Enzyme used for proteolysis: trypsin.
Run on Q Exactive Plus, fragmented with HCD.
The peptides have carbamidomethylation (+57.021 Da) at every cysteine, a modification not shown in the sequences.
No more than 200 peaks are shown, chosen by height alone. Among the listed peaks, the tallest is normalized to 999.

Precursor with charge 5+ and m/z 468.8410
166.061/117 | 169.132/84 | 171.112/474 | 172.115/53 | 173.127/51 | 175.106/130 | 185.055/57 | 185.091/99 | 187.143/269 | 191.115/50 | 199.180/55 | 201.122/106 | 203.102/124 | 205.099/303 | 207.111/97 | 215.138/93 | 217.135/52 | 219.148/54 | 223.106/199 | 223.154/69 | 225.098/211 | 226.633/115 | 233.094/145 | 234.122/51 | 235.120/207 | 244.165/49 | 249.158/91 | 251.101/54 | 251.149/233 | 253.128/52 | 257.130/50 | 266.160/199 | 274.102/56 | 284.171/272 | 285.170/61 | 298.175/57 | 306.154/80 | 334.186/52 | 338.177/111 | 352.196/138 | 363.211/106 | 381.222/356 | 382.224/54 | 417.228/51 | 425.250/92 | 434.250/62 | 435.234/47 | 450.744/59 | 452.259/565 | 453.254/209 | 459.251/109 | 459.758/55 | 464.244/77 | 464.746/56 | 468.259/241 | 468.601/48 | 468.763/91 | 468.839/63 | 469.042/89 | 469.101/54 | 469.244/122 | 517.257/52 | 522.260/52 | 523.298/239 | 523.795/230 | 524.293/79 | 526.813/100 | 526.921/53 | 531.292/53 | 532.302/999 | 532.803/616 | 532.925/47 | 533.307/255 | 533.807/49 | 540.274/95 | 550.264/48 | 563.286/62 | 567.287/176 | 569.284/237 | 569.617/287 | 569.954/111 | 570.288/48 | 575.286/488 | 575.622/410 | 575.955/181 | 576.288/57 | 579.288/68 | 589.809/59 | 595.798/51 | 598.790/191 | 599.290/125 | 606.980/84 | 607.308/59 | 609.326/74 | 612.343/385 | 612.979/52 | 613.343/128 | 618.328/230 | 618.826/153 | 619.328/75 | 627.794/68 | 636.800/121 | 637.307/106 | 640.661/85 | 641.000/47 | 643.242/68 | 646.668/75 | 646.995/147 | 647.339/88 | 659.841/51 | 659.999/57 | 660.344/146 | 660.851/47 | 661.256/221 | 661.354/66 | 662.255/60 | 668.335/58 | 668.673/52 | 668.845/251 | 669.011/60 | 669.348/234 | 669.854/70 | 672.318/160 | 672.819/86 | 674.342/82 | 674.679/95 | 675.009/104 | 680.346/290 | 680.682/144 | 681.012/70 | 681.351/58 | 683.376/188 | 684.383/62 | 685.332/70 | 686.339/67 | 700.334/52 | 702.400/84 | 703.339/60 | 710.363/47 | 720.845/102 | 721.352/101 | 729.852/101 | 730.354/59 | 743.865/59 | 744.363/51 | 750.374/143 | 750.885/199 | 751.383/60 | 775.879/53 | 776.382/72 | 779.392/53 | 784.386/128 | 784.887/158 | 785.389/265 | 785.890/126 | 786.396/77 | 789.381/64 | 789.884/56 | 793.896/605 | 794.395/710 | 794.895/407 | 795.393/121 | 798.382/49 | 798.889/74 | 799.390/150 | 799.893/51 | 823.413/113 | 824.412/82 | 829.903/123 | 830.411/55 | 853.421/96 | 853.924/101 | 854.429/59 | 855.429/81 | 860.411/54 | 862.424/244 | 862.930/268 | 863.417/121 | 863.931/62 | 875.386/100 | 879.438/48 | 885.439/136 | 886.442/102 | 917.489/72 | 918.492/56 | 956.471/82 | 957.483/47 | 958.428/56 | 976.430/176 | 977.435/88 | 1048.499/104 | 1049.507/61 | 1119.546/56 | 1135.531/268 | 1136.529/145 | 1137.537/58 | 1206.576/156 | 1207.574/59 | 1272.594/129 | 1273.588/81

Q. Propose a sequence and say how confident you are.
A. GIMTTIHSYTGDQRVLDAPHK - 99%

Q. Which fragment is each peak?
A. 284.171 [y2 +HK], 381.222 [y3 +P], 191.115 [y3(2+)], 452.259 [y4 +A], 226.633 [y4(2+)], 567.287 [y5 +D], 532.302 [y9(2+)], 589.809 [y10(2+) +D], 618.328 [y11(2+) +G], 668.845 [y12(2+) +T], 750.374 [y13(2+) +Y], 793.896 [y14(2+) +S], 862.424 [y15(2+) +H], 575.286 [y15(3+)], 612.979 [y16(3+) +I], 646.668 [y17(3+) +T], 680.346 [y18(3+) +T], 171.112 [b2 +GI], 266.160 [y2-18], 363.211 [y3-18], 434.250 [y4-18], 435.234 [y4-17], 550.264 [y5-17], 523.298 [y9-18(2+)], 609.326 [y11-18(2+)], 659.841 [y12-18(2+)], 784.887 [y14-18(2+)], 785.389 [y14-17(2+)], 853.421 [y15-18(2+)], 823.413 [b8-18], 468.839 [p(5+)], 274.102 [internal TGD], 306.154 [internal APH], 334.186 [internal TIH-18], 352.196 [internal TIH], 172.115 [b2+i], 382.224 [y3+i], 469.042 [p(5+)+i], 469.244 [p(5+)+2i], 523.795 [y9-18(2+)+i], 524.293 [y9-18(2+)+2i], 532.803 [y9(2+)+i], 533.307 [y9(2+)+2i], 533.807 [y9(2+)+3i], 575.622 [y15(3+)+i], 575.955 [y15(3+)+2i], 576.288 [y15(3+)+3i], 618.826 [y11(2+)+i], 619.328 [y11(2+)+2i], 669.348 [y12(2+)+i], 669.854 [y12(2+)+2i], 680.682 [y18(3+)+i], 681.012 [y18(3+)+2i], 681.351 [y18(3+)+3i], 785.890 [y14-17(2+)+i], 786.396 [y14-17(2+)+2i], 794.395 [y14(2+)+i], 794.895 [y14(2+)+2i], 795.393 [y14(2+)+3i], 824.412 [b8-18+i], 853.924 [y15-18(2+)+i], 854.429 [y15-18(2+)+2i], 862.930 [y15(2+)+i]

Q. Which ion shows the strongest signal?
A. What appears at m/z 532.302 is y9(2+), namely the last 9 residues (QRVLDAPHK), charge 2+.

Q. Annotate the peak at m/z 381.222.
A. Assignment for m/z 381.222: y3, i.e. the last 3 residues (PHK), charge 1+.